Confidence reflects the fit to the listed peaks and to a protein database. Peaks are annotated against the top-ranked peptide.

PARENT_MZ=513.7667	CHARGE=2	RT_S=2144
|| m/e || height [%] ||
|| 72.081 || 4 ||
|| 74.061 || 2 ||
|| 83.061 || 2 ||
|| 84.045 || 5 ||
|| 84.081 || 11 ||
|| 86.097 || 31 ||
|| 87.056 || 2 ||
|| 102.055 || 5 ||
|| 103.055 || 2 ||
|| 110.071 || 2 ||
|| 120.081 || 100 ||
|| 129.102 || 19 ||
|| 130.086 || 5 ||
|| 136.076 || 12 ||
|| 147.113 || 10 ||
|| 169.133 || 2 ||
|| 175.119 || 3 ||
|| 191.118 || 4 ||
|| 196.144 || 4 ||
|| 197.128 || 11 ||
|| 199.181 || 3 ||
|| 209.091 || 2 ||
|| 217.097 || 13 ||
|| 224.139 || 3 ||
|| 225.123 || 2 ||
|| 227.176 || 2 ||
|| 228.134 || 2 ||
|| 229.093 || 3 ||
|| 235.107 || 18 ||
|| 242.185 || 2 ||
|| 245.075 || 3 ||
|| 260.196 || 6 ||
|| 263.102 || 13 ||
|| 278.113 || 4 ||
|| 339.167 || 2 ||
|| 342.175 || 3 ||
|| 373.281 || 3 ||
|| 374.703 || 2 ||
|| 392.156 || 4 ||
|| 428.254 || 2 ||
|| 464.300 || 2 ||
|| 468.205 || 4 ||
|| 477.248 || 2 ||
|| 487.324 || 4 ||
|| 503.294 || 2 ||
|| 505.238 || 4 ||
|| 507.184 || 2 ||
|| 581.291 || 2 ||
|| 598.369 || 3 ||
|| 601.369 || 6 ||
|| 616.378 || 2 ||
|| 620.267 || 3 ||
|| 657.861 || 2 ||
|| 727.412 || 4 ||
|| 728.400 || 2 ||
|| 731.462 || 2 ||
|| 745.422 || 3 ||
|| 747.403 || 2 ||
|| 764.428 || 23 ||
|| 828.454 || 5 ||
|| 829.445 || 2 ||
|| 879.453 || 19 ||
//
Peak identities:
  147.113 y1 +K
  260.196 y2 +L
  373.281 y3 +L
  487.324 y4 +N
  601.369 y5 +N
  764.428 y6 +Y
  879.453 y7 +D
  263.102 b2 +FD
  129.102 y1-H2O
  130.086 y1-NH3
  242.185 y2-H2O
  747.403 y6-NH3
  235.107 a2
  199.181 int LL-CO
  227.176 int LL
  228.134 int NL
  229.093 int NN
  278.113 int YN
  342.175 int NNL
  392.156 int YNN
  505.238 int YNNL
  507.184 int DYNN
  84.081 immonium K-NH3
  86.097 immonium L/I
  87.056 immonium N
  120.081 immonium F
  136.076 immonium Y
Leading candidate: FDYNNLLK
ID confidence: secure
Other candidates: none
Monoisotopic mass: 1025.5182 Da; Precursor mass error: +0.6 ppm; Explained intensity: 73%; Cleavages seen: 7 of 7; From protein: Chaoptin (NEZAVI_LOCUS12433, A0A9P0HLM2); Protein positions: 360-367; Organism: Nezara viridula; Observed mass: 1025.519 Da

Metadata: The analysed material came from Nezara viridula. Sample conditions: material: salivary glands; sex and stage: mature female; extract: soluble protein extract, trypsin digest. Protein cleavage by trypsin. MS instrument: Q Exactive Plus.